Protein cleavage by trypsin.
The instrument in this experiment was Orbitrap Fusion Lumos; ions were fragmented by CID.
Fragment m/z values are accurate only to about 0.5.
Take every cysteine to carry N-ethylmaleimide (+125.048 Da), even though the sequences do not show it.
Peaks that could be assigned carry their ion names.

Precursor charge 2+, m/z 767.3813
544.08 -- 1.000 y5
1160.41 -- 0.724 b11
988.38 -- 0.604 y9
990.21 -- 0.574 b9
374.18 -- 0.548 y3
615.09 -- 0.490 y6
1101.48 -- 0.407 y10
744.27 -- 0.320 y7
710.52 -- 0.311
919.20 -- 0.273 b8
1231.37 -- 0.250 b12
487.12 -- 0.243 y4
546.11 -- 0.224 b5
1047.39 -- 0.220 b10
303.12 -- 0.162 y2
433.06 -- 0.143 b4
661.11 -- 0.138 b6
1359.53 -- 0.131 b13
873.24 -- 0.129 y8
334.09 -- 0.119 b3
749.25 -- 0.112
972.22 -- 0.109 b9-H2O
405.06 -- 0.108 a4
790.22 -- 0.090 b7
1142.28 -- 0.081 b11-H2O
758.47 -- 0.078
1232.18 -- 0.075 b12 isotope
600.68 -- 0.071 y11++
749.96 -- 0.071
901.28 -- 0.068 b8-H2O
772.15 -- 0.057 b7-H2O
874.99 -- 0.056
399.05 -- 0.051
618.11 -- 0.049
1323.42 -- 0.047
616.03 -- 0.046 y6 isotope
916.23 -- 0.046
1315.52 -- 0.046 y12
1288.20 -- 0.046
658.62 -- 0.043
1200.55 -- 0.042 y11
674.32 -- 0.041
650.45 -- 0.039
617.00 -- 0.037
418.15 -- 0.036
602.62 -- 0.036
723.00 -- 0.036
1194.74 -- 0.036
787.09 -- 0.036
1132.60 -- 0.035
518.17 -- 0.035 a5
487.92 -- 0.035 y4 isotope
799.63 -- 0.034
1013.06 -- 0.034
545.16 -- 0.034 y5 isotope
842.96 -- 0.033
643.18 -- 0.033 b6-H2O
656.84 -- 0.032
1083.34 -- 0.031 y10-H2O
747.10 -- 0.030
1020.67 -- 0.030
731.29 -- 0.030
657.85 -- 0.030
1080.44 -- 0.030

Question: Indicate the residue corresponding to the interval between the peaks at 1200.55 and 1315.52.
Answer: The residue matching the gap of 114.97 is aspartate (D), residue mass 115.03.

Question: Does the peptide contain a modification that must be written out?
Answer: No.

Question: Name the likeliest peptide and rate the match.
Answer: AFDVLDEEAGLAQR
Match probability: 99%
Competing matches: nothing close

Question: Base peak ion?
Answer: The annotation at m/z 544.08 is y5, which stands for the last 5 residues (GLAQR), charge 1+.

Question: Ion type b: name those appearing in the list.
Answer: b3, b4, b5, b6, b7, b8, b9, b10, b11, b12 and b13.